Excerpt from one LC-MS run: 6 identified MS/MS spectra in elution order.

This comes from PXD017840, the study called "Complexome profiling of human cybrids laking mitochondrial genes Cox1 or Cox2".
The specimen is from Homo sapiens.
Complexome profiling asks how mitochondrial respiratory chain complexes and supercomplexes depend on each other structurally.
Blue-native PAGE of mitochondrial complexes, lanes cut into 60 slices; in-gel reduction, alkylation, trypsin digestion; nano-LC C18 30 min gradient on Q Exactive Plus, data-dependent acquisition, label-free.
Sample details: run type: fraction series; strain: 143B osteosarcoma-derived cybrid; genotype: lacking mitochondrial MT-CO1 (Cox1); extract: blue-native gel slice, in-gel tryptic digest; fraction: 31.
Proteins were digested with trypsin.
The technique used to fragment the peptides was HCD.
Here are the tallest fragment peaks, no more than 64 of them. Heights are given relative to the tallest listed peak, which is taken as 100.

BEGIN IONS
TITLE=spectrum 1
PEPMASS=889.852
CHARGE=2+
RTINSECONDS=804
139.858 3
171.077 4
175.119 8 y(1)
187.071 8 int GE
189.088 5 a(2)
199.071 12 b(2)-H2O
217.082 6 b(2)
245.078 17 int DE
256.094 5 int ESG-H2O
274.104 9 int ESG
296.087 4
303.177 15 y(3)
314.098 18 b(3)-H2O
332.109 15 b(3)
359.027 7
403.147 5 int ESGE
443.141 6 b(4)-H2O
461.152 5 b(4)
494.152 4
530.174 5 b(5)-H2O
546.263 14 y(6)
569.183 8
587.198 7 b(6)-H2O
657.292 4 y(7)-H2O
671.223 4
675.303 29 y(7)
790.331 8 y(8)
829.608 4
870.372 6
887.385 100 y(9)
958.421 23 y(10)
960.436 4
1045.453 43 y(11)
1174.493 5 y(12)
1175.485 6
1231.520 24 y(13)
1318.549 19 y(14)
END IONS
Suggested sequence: ESDESGESAPDEGGEGAR
Chance of being right: 99%
Mods: none | Monoisotopic mass: 1777.6875 Da | Protein's organism: Homo sapiens

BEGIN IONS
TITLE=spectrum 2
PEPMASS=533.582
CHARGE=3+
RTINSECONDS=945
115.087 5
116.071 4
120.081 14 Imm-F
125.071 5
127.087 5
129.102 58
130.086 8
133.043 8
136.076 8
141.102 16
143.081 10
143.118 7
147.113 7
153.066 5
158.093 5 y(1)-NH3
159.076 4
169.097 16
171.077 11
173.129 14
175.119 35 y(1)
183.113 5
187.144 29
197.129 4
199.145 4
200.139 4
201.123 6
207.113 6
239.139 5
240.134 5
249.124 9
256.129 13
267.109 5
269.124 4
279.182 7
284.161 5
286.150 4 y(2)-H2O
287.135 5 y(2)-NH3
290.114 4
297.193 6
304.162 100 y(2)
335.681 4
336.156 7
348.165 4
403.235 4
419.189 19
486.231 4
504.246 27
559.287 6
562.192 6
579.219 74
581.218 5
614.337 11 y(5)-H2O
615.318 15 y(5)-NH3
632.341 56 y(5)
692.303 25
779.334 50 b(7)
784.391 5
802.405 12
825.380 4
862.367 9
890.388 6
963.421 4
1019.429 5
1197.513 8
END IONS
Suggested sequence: FLEGNSMGMTNLER
Chance of being right: 90%
Mods: none | Monoisotopic mass: 1597.7229 Da | Protein's organism: Homo sapiens

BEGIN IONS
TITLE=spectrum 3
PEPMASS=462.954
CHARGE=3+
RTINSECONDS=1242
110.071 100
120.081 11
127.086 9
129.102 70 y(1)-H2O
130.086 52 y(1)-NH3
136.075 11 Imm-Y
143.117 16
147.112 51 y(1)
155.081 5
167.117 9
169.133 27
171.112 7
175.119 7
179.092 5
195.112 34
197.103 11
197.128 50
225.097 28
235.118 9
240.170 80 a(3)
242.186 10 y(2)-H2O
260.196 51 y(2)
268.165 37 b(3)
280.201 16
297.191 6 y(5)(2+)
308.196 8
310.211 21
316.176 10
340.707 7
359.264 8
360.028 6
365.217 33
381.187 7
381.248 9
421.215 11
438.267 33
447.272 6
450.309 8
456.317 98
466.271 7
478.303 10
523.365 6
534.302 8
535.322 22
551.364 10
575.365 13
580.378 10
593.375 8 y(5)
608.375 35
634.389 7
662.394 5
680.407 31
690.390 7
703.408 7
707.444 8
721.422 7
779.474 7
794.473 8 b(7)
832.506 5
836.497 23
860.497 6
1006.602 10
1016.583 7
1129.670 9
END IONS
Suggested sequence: LPGKREIYVAIK
Chance of being right: 85%
Mods: none | Monoisotopic mass: 1385.8395 Da | Protein's organism: Homo sapiens

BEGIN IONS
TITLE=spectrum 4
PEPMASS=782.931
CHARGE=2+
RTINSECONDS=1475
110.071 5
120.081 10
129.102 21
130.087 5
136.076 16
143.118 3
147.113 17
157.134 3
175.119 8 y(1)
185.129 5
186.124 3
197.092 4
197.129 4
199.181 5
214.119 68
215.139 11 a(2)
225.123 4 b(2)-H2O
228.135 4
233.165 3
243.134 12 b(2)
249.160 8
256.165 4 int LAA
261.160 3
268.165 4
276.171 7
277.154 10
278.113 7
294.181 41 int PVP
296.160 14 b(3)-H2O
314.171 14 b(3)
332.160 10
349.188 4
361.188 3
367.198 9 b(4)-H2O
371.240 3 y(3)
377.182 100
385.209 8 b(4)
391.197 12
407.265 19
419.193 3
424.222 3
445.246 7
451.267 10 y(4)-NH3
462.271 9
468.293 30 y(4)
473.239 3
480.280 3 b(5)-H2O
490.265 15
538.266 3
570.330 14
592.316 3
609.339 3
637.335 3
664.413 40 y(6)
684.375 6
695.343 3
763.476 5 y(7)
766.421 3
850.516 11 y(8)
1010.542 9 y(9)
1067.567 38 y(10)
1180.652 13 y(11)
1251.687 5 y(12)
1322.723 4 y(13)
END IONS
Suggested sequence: ELAALGC[Carbamidomethyl]SVPVPPVR
Chance of being right: 99%
Mods: carbamidomethylation on C7 | Monoisotopic mass: 1563.8443 Da | Protein's organism: Homo sapiens

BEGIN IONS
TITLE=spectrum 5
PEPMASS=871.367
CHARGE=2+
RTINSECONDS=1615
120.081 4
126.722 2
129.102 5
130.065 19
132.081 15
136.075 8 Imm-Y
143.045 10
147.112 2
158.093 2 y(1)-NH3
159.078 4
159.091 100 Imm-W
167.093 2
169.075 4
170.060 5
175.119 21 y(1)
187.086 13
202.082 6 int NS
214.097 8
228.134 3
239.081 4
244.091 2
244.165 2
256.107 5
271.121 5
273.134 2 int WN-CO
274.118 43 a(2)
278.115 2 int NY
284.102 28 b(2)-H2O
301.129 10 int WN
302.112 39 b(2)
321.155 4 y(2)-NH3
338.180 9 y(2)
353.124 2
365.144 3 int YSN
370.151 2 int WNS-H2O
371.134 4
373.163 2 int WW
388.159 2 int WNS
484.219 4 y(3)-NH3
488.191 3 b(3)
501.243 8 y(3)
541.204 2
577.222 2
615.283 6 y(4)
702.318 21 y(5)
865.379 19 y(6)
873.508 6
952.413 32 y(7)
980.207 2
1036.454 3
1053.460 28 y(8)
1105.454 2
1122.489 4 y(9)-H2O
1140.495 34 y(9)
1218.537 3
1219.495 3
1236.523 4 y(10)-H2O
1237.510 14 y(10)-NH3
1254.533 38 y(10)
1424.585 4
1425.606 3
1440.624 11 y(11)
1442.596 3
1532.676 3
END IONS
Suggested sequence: DWWNSTSYSNYYR
Chance of being right: 99%
Mods: none | Monoisotopic mass: 1740.7168 Da | Protein's organism: Homo sapiens

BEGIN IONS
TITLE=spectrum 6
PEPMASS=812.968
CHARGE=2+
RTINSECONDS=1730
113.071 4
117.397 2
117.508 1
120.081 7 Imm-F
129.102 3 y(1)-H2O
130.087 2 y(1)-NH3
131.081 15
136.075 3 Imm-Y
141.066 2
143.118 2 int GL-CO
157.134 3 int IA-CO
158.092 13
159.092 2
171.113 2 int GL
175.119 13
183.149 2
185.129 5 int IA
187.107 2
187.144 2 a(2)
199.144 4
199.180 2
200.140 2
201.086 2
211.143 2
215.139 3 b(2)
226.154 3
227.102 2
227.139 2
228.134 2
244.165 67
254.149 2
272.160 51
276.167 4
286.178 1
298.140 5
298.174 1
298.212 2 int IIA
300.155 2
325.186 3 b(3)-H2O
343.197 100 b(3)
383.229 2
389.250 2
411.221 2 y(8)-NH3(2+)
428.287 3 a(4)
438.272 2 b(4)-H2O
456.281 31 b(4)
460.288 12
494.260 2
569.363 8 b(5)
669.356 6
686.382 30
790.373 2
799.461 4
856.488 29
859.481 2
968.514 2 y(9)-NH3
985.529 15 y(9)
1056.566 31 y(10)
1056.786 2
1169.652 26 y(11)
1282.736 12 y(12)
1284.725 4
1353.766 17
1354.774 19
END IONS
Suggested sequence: TIQIIAFLAGLSYSK
Chance of being right: 90%
Mods: none | Monoisotopic mass: 1623.9236 Da | Protein's organism: Homo sapiens